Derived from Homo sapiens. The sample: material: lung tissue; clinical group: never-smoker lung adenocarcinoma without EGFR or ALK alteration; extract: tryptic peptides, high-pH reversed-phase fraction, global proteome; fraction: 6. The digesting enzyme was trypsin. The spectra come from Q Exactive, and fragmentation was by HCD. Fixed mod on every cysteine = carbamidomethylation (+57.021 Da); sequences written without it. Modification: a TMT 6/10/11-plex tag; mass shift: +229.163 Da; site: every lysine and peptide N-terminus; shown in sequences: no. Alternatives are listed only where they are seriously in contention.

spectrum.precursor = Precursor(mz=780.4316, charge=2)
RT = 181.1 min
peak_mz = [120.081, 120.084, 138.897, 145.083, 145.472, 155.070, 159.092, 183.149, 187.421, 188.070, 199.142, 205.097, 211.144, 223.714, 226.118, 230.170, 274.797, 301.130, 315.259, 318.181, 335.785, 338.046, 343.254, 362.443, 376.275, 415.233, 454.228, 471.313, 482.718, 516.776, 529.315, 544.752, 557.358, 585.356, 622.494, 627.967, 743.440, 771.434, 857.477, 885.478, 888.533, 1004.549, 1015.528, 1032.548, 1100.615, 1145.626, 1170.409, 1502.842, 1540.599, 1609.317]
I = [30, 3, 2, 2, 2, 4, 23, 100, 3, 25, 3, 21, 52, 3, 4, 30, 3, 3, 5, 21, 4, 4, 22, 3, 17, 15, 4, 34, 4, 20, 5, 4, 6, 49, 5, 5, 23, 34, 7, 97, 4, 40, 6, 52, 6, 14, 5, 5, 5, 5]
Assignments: 205.097 is y1, 318.181 is y2, 415.233 is y3, 343.254 is b1, 471.313 is b2, 585.356 is b3, 771.434 is b4, 885.478 is b5, 1032.548 is b6, 1145.626 is b7, 1015.528 is b6-NH3, 315.259 is a1, 557.358 is a3, 743.440 is a4, 857.477 is a5, 1004.549 is a6, 183.149 is internal LP-CO, 211.144 is internal LP, 301.130 is internal NW, 120.081 is imm. F, 159.092 is imm. W, 230.170 is intact tag
Leading candidate: LQNWNFLPLW
Assignment confidence: 99%
Mods: only the fixed ones
Theoretical neutral mass: 1558.8499 Da
Precursor mass error: -0.8 ppm
Share of listed intensity explained: 81%
Cleavages seen: 9 of 9
Protein match: Sodium-dependent phosphate transport protein 2B (SLC34A2, O95436)
Protein positions: 587-596
Species: Homo sapiens
Order not fixed by the main ion series: none